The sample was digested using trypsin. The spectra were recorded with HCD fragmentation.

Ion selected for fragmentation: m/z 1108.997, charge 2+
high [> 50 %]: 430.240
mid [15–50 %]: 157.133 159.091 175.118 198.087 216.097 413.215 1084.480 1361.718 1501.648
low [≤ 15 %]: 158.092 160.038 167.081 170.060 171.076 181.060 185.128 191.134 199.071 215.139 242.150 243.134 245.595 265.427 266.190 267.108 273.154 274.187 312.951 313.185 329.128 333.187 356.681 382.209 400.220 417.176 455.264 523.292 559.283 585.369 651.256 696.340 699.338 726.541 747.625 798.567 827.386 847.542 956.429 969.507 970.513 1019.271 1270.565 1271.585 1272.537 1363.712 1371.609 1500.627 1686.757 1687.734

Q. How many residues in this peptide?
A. The peptide has 18 residues.

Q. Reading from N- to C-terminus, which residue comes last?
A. Residue: arginine (R).

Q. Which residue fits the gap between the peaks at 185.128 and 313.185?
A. The gap is 128.057, which matches glutamine (Q), residue mass 128.059.

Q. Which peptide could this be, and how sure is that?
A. ALQSMWETWQEMHEPGTR
Confidence: near certain, 99%

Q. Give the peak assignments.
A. 175.118 [y(1)]; 333.187 [y(3)]; 430.240 [y(4)]; 559.283 [y(5)]; 696.340 [y(6)]; 827.386 [y(7)]; 956.429 [y(8)]; 1084.480 [y(9)]; 1270.565 [y(10)]; 1371.609 [y(11)]; 1500.627 [y(12)]; 1686.757 [y(13)]; 185.128 [b(2)]; 313.185 [b(3)]; 400.220 [b(4)]; 158.092 [y(1)-NH3]; 413.215 [y(4)-NH3]; 382.209 [b(4)-H2O]; 699.338 [b(6)-H2O]; 157.133 [a(2)]; 198.087 [internal-QS-H2O]; 216.097 [internal-QS]; 242.150 [internal-LQ]; 267.108 [internal-HE]; 417.176 [internal-WET]; 159.091 [Imm-W]

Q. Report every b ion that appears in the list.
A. b2, b3 and b4.

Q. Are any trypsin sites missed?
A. There are none.